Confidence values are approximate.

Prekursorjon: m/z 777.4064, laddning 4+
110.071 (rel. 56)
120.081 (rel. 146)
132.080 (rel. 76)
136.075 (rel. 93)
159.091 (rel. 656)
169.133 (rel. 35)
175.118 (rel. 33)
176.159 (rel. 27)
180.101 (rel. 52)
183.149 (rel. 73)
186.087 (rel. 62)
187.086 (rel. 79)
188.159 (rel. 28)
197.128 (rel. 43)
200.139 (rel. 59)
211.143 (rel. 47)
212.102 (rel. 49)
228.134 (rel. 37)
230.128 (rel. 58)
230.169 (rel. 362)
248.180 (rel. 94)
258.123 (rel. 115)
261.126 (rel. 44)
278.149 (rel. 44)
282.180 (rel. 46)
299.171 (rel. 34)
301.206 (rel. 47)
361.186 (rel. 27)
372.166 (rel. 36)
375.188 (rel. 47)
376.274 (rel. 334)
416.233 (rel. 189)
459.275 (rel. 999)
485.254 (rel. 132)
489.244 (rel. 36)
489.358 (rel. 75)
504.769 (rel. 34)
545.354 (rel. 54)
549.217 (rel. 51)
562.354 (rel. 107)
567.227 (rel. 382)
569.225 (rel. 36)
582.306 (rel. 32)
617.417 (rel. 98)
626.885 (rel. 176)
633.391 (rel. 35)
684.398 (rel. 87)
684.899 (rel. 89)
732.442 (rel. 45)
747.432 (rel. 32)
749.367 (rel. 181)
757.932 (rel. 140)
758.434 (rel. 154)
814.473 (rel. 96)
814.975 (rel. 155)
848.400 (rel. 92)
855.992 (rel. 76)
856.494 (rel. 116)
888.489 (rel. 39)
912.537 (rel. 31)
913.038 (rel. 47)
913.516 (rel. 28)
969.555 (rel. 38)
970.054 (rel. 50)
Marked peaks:
120.08  F immonium
136.08  Y immonium
159.09  W immonium
183.15  internal PI-CO
186.09  internal AN
200.14  internal NL-CO
211.14  internal PI
228.13  internal NL
230.13  internal AW-CO
230.17  tag ion
258.12  internal AW
261.13  internal LM[Oxidation]
282.18  internal PIA
299.17  internal ANL
301.21  b1
372.17  internal WAN
376.27  y1
416.23  b2
489.36  y2
545.35  y5++
549.22  b3-H2O
567.23  b3
617.42  y3
626.89  y6++
684.40  y7++
684.90  y7++ isotope
732.44  y4
757.93  y8++
758.43  y8++ isotope
814.47  y9++
814.98  y9++ isotope
848.40  b6
Interpretation: [TMT6plex]-ADC[Trioxidation]PIAWANLM[Oxidation]LFDYK[TMT6plex]DQLK[TMT6plex] (prob. 0.70); or [TMT6plex]-ADC[Trioxidation]PIAW[Oxidation]ANLMLFDYK[TMT6plex]DQLK[TMT6plex] (prob. 0.20)
Neutral mass: 3105.596 Da

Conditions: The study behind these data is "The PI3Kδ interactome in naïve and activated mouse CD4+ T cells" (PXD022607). The specimen is from Mus musculus. Experimental condition: material: CD4+ T cell blasts; extract: streptavidin affinity purification; mixed: p110δ-AviTag vs control pull-down, unstimulated vs TCR-stimulated. Digest: trypsin. Which instrument and fragmentation? Q Exactive Plus and HCD.